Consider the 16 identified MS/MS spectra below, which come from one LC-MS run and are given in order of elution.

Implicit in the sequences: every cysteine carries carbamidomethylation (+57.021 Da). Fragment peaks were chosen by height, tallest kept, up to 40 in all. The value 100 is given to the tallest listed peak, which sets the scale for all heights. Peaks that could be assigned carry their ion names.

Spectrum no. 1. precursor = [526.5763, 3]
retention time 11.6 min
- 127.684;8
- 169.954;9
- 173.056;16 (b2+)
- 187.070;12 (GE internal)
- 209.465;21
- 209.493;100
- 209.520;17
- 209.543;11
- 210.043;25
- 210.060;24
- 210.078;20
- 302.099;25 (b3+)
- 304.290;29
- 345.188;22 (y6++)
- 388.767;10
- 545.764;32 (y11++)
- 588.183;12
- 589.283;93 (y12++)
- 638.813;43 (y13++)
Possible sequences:
1. DGEVSGSAADSSSRPR (prob. 0.90)
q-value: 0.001; Taxon: Toxoplasma gondii

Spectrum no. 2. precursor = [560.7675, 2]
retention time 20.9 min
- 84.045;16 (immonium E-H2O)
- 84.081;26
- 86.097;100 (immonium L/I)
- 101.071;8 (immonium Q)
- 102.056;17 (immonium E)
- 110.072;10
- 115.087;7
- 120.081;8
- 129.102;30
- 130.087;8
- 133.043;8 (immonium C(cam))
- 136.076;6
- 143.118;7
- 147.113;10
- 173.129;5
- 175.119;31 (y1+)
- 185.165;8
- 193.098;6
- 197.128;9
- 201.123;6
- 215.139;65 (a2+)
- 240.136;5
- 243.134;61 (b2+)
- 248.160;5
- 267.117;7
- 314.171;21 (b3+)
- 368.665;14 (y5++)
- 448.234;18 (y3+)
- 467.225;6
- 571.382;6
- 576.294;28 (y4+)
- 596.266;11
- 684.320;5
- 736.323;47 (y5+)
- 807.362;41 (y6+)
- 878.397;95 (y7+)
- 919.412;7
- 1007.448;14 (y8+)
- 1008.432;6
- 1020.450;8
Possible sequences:
1. LEAACQCIR (prob. 0.99)
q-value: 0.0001; Taxon: Toxoplasma gondii

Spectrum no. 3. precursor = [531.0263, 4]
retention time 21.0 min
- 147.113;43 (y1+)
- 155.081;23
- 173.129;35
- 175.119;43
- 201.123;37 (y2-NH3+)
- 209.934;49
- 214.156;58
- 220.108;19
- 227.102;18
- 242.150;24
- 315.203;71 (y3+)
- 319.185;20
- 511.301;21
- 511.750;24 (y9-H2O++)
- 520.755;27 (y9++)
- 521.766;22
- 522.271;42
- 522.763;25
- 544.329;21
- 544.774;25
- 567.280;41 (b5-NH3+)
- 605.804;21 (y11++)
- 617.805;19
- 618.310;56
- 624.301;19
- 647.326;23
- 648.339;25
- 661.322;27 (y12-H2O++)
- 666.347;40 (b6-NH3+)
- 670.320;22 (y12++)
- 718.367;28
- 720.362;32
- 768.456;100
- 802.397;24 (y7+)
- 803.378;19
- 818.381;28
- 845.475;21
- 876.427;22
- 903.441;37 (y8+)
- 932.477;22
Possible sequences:
1. QTKPEVVEGIHTEETQPAK (prob. 0.90)
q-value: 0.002; Taxon: Toxoplasma gondii

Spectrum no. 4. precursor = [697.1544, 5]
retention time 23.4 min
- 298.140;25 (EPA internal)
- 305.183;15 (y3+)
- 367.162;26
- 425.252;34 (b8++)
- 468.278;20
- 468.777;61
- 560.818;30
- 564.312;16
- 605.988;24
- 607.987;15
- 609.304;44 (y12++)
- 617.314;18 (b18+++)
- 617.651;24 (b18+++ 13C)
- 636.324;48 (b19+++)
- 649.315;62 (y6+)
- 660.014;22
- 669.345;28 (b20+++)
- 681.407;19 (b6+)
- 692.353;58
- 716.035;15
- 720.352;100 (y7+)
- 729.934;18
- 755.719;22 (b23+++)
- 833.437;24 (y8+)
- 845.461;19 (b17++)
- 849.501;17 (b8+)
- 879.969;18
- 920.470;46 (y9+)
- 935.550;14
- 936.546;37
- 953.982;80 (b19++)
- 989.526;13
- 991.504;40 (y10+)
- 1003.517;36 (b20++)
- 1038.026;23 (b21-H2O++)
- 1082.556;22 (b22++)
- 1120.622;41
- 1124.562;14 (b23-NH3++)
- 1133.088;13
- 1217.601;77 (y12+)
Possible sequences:
1. IRKPGEPAPSTRPSGSACGVSATPEASLASQESAK (prob. 0.90)
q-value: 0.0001; Taxon: Toxoplasma gondii

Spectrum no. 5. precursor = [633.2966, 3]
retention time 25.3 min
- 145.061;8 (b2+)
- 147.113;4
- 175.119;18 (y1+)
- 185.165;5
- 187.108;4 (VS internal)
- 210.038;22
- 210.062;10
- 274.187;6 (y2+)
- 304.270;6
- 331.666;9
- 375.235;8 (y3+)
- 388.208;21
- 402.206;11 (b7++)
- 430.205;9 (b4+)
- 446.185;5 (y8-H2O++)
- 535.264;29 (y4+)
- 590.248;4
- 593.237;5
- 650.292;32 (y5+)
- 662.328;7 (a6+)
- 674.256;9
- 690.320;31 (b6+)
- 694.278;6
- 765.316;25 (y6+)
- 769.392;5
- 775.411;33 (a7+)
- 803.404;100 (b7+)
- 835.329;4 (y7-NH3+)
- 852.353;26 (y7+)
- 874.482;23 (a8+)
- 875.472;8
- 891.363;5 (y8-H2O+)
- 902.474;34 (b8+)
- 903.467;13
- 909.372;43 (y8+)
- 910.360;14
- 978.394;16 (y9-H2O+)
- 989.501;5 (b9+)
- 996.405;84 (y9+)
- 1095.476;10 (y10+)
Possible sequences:
1. SGERPYLVSGSDDCTVR (prob. 0.99)
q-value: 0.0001; Taxon: Toxoplasma gondii

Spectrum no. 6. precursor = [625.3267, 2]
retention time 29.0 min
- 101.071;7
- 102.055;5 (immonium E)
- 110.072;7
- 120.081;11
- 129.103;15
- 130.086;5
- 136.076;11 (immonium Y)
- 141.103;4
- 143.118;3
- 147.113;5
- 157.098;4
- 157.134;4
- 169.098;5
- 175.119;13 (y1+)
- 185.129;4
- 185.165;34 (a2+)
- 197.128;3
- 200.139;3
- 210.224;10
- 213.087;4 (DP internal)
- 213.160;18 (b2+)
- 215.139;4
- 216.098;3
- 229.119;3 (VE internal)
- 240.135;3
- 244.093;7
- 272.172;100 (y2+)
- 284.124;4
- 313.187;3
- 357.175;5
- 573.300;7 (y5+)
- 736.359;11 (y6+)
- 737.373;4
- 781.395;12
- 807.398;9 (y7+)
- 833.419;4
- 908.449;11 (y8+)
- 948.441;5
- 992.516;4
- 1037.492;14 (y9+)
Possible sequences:
1. LVETAYSVDPR (prob. 0.99)
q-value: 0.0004; Taxon: Toxoplasma gondii

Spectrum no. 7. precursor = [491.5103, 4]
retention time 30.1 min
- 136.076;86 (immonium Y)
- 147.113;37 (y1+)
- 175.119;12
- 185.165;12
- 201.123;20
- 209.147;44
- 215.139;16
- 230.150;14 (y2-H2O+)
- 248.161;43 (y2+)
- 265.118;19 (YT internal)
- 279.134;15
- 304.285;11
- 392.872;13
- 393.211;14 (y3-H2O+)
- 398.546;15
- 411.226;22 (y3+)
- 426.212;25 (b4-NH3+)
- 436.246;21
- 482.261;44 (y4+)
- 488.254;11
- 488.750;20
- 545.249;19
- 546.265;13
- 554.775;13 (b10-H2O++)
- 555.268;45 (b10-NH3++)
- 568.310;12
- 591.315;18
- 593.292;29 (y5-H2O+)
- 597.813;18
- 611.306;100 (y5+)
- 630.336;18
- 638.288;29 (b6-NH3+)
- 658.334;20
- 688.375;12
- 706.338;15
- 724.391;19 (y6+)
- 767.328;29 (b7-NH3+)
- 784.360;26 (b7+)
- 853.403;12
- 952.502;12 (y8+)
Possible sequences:
1. QTGRPDEKVDLIEAYTK (prob. 0.99)
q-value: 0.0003; Taxon: Toxoplasma gondii

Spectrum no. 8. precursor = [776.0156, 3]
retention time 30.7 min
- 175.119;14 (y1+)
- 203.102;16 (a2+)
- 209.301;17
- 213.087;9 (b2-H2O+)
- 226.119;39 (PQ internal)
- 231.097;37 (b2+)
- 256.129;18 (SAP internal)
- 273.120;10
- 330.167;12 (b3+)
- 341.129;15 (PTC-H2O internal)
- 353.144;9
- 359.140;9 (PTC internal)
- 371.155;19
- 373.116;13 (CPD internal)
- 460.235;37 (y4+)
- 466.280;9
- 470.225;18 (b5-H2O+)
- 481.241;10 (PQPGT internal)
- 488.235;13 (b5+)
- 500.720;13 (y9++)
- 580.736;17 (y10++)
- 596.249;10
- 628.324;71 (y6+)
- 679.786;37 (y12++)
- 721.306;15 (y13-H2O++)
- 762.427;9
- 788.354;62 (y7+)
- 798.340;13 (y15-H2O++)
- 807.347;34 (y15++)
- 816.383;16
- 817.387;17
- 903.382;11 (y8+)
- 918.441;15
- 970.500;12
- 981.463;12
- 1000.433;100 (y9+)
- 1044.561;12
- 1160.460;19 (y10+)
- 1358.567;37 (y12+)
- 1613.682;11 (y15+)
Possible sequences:
1. TEVSAPQPGTPTCPDCPAPMGR (prob. 0.99)
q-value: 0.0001; Taxon: Toxoplasma gondii
Likely interfering peptide: SAGGIPSSPFHAATPANPGAAPPPR (3+, m/z 775.73): b4+ 273.12; y4+ 466.28; y8+ 762.43; y11+ 1044.56

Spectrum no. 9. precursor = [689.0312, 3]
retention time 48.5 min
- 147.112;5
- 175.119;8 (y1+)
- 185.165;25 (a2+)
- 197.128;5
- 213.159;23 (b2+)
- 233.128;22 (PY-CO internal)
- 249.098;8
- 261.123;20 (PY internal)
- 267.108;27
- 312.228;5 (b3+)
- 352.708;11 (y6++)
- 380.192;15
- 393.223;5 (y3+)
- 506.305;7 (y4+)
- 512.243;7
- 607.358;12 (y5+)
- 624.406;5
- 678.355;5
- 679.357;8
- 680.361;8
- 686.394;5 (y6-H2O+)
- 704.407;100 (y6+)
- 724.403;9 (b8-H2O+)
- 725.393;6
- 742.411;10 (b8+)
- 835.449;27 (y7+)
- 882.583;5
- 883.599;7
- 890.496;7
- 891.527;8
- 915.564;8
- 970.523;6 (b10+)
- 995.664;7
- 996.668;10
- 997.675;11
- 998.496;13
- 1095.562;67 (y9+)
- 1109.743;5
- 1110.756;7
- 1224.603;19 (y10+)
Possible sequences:
1. LVVASGNTVEPYMPTLFAR (prob. 0.99)
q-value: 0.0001; Taxon: Toxoplasma gondii

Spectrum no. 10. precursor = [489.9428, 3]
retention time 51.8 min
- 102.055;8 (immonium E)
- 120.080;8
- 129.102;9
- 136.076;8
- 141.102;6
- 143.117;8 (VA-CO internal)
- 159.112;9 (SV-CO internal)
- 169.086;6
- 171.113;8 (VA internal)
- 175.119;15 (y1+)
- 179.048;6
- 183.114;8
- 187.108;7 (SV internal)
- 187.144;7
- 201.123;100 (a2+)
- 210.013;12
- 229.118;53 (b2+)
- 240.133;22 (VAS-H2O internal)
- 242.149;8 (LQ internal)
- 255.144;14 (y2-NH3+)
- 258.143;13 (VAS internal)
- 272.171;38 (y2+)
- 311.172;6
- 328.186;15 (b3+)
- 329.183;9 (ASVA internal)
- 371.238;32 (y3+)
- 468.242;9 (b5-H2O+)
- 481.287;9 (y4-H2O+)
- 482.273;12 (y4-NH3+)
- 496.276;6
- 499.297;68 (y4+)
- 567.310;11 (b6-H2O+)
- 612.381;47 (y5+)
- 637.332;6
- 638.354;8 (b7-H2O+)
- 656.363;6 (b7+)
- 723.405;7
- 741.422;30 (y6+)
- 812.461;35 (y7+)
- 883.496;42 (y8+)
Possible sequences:
1. DLVASVAAELQVPR (prob. 0.99)
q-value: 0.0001; Taxon: Toxoplasma gondii

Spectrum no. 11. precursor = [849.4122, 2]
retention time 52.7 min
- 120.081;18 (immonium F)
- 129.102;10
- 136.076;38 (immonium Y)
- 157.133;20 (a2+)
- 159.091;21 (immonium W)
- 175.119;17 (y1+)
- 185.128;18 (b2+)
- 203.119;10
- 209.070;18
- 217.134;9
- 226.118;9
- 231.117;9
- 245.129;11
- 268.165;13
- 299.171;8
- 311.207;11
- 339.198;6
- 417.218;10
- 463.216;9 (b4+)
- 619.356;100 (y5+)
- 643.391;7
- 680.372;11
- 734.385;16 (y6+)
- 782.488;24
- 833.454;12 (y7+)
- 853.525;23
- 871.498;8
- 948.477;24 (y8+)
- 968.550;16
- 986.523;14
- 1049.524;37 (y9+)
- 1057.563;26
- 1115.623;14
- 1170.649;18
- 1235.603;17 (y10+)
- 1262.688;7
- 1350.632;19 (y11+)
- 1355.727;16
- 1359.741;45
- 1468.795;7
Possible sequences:
1. ALYDWTDVDPSFLR (prob. 0.99)
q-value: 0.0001; Taxon: Toxoplasma gondii

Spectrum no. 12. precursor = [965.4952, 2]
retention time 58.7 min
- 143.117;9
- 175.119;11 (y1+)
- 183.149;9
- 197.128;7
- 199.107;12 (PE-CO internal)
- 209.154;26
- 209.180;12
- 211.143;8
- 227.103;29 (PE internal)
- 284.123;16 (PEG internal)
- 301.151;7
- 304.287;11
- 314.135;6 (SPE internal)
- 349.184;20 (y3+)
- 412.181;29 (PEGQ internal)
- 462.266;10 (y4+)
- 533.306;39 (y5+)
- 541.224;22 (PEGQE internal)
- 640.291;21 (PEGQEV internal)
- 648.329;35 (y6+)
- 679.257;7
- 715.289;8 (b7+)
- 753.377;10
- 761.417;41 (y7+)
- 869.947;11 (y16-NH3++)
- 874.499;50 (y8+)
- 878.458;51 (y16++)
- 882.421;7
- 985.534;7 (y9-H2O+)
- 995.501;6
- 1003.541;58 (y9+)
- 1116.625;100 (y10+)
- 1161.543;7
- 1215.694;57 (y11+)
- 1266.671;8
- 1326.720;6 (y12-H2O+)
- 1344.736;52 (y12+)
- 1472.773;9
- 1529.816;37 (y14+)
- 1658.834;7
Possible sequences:
1. SSPEGQEVLELLDALSSR (prob. 0.99)
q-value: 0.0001; Taxon: Toxoplasma gondii

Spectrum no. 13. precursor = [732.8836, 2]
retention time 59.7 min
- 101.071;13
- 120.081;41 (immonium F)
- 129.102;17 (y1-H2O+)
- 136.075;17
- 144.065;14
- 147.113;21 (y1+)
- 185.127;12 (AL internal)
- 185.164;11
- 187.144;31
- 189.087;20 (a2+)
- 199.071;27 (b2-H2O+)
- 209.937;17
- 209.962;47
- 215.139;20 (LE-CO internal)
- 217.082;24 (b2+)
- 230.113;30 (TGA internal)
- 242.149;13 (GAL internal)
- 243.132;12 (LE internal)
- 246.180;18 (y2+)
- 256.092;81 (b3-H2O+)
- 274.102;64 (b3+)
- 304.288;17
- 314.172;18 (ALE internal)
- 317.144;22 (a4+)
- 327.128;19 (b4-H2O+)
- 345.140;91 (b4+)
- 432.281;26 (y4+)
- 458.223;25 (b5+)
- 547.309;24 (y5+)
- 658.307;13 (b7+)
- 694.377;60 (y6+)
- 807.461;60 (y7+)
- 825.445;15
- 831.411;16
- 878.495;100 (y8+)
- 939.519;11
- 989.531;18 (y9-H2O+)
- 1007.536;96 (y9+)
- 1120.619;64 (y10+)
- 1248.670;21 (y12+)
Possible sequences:
1. DTGALEALFDSVVK (prob. 0.99)
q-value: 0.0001; Taxon: Toxoplasma gondii

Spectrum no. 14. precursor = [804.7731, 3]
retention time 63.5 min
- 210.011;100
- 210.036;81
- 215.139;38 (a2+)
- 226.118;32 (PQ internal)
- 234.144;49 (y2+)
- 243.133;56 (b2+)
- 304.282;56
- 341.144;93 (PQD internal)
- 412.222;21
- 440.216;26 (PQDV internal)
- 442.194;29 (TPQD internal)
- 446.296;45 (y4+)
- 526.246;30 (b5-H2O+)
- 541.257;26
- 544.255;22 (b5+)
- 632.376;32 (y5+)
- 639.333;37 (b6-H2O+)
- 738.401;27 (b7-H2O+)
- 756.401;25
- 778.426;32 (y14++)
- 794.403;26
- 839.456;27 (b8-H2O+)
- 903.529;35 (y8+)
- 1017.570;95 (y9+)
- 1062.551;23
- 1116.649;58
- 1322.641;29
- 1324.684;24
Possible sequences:
1. LEEATIVTPQDVVNSALWLVSK (prob. 0.90)
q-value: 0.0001; Taxon: Toxoplasma gondii

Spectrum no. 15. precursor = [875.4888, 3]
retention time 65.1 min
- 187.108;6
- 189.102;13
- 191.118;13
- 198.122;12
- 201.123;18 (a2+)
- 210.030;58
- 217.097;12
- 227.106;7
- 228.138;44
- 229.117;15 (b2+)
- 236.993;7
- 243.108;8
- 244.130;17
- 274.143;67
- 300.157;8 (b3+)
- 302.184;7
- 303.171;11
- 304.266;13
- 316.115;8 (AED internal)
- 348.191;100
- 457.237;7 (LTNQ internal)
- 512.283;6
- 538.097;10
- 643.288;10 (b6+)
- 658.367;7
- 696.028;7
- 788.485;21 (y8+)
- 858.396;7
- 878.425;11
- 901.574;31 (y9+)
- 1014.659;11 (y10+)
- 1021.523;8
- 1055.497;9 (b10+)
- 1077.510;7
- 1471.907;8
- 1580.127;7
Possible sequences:
1. DLAEDVLGNQVLTNQIIGSTVLALK (prob. 0.90)
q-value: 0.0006; Taxon: Toxoplasma gondii

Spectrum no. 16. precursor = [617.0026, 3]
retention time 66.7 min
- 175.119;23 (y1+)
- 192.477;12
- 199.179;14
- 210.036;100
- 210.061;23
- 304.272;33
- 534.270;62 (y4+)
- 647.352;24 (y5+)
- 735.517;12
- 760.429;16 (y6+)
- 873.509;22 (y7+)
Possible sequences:
1. SCPEYLLLLLLPFDR (prob. 0.90)
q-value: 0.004; Taxon: Toxoplasma gondii

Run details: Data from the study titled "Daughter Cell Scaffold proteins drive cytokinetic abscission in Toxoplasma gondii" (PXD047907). Organism(s): Toxoplasma gondii GT1. Experimental condition: material: tachyzoites. Protein digestion was performed with trypsin. Recorded on Q Exactive.